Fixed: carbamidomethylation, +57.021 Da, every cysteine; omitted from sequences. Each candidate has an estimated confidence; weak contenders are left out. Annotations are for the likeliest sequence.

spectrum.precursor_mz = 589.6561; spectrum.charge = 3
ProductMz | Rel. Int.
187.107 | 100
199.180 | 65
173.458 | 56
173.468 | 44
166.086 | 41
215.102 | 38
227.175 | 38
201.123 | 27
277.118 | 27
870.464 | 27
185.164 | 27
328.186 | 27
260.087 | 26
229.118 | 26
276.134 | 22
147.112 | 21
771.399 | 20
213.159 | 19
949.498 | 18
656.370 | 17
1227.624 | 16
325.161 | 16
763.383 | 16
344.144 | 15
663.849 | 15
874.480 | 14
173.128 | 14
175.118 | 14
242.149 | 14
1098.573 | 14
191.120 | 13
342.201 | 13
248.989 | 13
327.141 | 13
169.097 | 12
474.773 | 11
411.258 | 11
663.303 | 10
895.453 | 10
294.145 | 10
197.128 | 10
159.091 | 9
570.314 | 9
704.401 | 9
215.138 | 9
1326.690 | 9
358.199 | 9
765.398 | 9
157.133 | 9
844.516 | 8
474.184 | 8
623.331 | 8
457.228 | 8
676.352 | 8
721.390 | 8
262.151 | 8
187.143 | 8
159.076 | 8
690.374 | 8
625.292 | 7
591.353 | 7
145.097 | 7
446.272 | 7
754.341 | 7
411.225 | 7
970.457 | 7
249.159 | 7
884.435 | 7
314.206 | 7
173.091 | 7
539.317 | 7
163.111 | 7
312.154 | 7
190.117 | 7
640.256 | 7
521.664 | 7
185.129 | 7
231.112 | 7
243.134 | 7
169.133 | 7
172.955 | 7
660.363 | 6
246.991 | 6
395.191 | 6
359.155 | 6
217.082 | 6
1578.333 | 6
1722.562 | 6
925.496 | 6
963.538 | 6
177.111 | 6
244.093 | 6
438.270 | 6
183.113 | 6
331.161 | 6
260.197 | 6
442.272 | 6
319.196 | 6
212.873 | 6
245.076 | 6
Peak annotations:
mz,ion
147.112,y1+ +K
260.197,y2+ +L
656.370,y6+
771.399,y7+ +D
870.464,y8+ +V
1098.573,y10+ +DI
1227.624,y11+ +E
1326.690,y12+ +V
663.849,y12++
215.102,b2+ +DV
328.186,b3+ +L
187.107,a2+
342.201,int. LVE
344.144,int. VED
457.228,int. LVED
Candidates:
- DVLLVEDIVDTGHTLK	99%
Monoisotopic mass: 1765.9462 Da
Precursor error: +0.2 ppm
Matched intensity: 25%
Bond coverage: 10 of 15
Stretches of unproven order: D1-V2, D7-I8, T11-T14

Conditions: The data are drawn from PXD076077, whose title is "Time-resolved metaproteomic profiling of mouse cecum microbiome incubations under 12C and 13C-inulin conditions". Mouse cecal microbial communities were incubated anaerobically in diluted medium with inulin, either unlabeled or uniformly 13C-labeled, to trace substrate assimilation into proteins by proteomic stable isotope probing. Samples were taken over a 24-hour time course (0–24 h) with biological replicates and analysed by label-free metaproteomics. Digest: trypsin. Instrument used: Orbitrap Fusion. Fragmentation used: HCD.